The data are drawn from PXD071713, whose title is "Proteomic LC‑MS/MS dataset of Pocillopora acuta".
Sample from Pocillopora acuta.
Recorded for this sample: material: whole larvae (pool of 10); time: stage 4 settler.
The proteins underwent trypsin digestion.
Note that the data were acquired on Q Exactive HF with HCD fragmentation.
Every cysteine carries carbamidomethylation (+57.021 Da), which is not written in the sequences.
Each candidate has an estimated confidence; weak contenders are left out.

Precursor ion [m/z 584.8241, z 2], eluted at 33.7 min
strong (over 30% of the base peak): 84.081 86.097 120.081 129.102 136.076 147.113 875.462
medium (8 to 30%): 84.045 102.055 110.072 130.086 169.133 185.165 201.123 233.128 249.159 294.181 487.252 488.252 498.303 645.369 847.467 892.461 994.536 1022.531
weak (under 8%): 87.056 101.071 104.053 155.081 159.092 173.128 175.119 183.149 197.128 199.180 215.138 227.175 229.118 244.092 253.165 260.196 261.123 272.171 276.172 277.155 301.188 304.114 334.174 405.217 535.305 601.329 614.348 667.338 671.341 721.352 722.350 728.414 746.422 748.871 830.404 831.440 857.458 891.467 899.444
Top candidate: IRLDFTEFK
Estimated probability: 0.99
PTMs: none
Share of listed intensity explained: 65%
Bond coverage: 6 of 8
Source protein: Sushi, von Willebrand factor type A, EGF and pentraxin domain-containing protein 1-like (PMEA_00032933, A0AAU9W4M3)
Position in protein: 2450-2458
Measured neutral mass: 1167.634 Da
Ions assigned: 86.097 [Imm-L/I], 120.081 [Imm-F], 129.102 [y1-H2O], 875.462 [b7], 147.113 [y1], 84.081 [Imm-K-NH3], 294.181 [y2], 130.086 [y1-NH3], 847.467 [a7], 102.055 [Imm-E], 498.303 [b4], 201.123 [LD-CO internal], 645.369 [b5], 84.045 [Imm-E-H2O], 994.536 [a8], 1022.531 [b8], 746.422 [b6], 728.414 [b6-H2O], 277.155 [y2-NH3], 253.165 [b2-NH3], 276.172 [y2-H2O], 229.118 [LD internal], 671.341 [y5], 405.217 [y3-H2O], 899.444 [y7], 857.458 [b7-H2O]